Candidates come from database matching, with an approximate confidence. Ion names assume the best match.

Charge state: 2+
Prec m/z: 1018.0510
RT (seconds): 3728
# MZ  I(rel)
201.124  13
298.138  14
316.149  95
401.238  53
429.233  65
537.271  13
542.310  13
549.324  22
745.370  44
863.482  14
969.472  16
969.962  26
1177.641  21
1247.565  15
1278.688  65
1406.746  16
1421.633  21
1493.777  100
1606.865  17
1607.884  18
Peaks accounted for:
ion	m/z
y5	549.324
y8	863.482
y11	1177.641
y12	1278.688
y13	1406.746
y14	1493.777
y15	1606.865
b2	201.124
b3	316.149
b4	429.233
b3-H2O	298.138
a4	401.238
Sequences that fit:
  LSDILSQTNSINSLTTSIK (almost certain, 99%)
Molecular formula: C86H151N23O33
Calculated mass: 2034.0845 Da
Bonds covered: 9 of 18
Protein match: Inner kinetochore subunit NKP1 (NKP1, Q12493)
Protein positions: 164-182
Protein's organism: Saccharomyces cerevisiae

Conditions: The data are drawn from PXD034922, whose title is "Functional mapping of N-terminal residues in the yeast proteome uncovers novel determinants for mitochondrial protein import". Material from Saccharomyces cerevisiae was analysed. Sample conditions: strain: BY4741; material: cells; genotype: NAT3-protein A tagged; treatment: bait Nat3p (NatB); extract: IgG affinity purification of translating ribosomes (sel-TRAP). Proteolytic enzyme: trypsin. These are HCD spectra acquired on Q Exactive.